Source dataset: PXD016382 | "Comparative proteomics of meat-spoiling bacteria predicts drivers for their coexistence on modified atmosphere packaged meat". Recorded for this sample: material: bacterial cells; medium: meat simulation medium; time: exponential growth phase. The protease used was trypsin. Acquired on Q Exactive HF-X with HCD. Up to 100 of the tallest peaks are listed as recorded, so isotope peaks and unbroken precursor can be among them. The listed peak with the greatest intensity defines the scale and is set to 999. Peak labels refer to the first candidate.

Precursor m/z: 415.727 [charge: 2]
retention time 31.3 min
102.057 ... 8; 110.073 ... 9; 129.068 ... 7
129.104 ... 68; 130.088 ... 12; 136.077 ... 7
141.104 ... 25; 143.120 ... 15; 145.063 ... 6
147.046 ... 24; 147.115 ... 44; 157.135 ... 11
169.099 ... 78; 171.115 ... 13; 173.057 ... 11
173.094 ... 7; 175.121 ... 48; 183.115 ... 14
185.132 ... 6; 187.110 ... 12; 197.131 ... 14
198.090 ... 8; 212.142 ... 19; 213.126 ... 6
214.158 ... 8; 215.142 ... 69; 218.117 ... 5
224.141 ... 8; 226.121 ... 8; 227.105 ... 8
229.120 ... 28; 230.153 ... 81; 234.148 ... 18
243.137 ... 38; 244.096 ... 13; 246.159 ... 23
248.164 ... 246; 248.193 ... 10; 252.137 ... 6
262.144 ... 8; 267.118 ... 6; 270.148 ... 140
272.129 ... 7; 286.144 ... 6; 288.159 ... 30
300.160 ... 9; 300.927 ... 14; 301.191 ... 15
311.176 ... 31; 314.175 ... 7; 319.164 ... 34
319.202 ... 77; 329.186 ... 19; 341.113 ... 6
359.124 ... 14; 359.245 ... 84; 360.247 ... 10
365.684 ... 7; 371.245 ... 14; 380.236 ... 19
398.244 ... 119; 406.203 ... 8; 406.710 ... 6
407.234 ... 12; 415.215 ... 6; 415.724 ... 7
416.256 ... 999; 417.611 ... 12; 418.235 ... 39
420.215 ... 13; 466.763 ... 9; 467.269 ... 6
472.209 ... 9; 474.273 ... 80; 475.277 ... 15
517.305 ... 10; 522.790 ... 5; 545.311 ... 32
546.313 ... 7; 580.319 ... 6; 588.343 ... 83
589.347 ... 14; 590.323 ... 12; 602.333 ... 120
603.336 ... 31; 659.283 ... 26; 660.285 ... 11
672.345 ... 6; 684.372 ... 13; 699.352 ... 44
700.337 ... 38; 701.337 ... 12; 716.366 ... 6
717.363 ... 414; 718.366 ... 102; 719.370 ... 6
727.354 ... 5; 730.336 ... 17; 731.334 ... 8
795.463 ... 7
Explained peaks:
y1 175.12
y4 474.27
y5 545.31
y6 602.33
y7 717.36
b2 229.12
b3 286.14
y7-18 699.35
y7-17 700.34
precursor^2 415.72
internal DGA 244.10
internal GEL 300.16
Imm-E 102.06
y4 iso1 475.28
y5 iso1 546.31
y6 iso1 603.34
y7-17 iso1 701.34
y7 iso1 718.37
y7 iso2 719.37
Proposed peptide: IDGAGELR, likely
Precursor neutral mass: 829.439 Da
Probable second peptide in the scan: LEAVVGDK, 2+, precursor 415.74. Ions: y1 147.12, b2 243.14, y2 262.14, b3 314.18, y3 319.16, y4 418.24, y5 517.31, y6 588.34